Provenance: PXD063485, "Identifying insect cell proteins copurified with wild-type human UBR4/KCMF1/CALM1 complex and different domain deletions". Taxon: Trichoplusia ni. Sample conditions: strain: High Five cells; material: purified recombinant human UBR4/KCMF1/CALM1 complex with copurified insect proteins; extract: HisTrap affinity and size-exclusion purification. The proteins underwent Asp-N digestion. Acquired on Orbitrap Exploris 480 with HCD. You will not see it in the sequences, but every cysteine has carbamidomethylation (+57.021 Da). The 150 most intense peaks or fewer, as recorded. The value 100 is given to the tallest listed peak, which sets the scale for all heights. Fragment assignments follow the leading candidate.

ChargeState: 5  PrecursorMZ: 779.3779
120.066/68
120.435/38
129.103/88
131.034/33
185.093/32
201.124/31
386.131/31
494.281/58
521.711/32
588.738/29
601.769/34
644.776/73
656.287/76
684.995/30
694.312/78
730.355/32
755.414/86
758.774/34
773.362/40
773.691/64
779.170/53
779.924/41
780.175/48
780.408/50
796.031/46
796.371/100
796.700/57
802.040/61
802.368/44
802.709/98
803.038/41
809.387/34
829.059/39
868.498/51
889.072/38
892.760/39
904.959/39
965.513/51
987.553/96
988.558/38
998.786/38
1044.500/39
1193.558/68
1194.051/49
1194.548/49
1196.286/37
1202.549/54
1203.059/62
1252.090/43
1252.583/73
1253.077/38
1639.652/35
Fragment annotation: 120.066 is y1 +T, 987.553 is y8, 494.281 is y8++, 656.287 is b6, 521.711 is b9++ +PCE, 644.776 is b11++ +VF, 694.312 is b12++ +V, 1202.549 is b21++, 802.040 is b21+++, 1252.090 is b22++ +V, 755.414 is int(PTLKWE), 802.368 is b21+++ iso1, 802.709 is b21+++ iso2, 803.038 is b21+++ iso3, 988.558 is y8 iso1, 1203.059 is b21++ iso1, 1252.583 is b22++ iso1, 1253.077 is b22++ iso2
Likeliest peptide: DKAM(ox)GHPCEVFVIDTRTIDDSVSSQTPTLKWEIT [90%]
Formula: C168H266N44O58S2 | Precursor mass error: -3.3 ppm | Matched intensity: 42% | Backbone bonds with an ion: 8 of 33 | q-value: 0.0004 | Protein match: Eukaryotic translation initiation factor 3 subunit I (LOC113494477, A0A7E5VK21) | Observed mass: 3891.853 Da